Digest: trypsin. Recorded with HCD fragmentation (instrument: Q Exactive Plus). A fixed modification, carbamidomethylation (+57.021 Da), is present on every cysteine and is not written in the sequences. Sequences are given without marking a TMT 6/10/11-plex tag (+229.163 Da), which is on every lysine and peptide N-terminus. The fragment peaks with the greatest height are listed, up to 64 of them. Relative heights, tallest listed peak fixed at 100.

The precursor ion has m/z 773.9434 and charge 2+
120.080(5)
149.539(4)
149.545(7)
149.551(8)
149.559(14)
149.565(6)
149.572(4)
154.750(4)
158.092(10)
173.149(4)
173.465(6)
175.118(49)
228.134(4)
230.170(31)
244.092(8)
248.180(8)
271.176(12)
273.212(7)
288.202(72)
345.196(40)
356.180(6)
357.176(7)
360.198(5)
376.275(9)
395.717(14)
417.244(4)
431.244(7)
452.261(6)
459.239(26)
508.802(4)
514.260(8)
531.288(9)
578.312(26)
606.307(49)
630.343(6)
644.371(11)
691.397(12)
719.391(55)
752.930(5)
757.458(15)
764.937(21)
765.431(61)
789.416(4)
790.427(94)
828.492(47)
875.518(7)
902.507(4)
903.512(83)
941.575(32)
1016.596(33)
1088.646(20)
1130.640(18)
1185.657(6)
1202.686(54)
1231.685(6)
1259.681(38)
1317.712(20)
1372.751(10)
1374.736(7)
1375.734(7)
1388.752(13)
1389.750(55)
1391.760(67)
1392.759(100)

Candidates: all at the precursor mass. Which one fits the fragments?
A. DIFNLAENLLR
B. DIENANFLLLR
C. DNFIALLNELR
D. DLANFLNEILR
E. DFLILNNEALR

C. Looking at matched b and y ions, we get 10 for A, 6 for B, 19 for C, 10 for D and 6 for E.

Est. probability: 99%
Explained peaks: 120.080 = imm F | 158.092 = y1-NH3 | 175.118 = y1 | 228.134 = int(LN) | 230.170 = tag ion | 244.092 = int(NE) | 271.176 = y2-NH3 | 288.202 = y2 | 345.196 = b1 | 357.176 = int(LNE) | 417.244 = y3 | 431.244 = a2 | 459.239 = b2 | 514.260 = y4-NH3 | 531.288 = y4 | 578.312 = a3 | 606.307 = b3 | 644.371 = y5 | 691.397 = a4 | 719.391 = b4 | 757.458 = y6 | 764.937 = precursor-H2O^2+ | 765.431 = precursor-NH3^2+ | 790.427 = b5 | 828.492 = y7 | 875.518 = a6 | 903.512 = b6 | 941.575 = y8 | 1016.596 = b7 | 1088.646 = y9 | 1130.640 = b8 | 1185.657 = y10-NH3 | 1202.686 = y10 | 1231.685 = a9 | 1259.681 = b9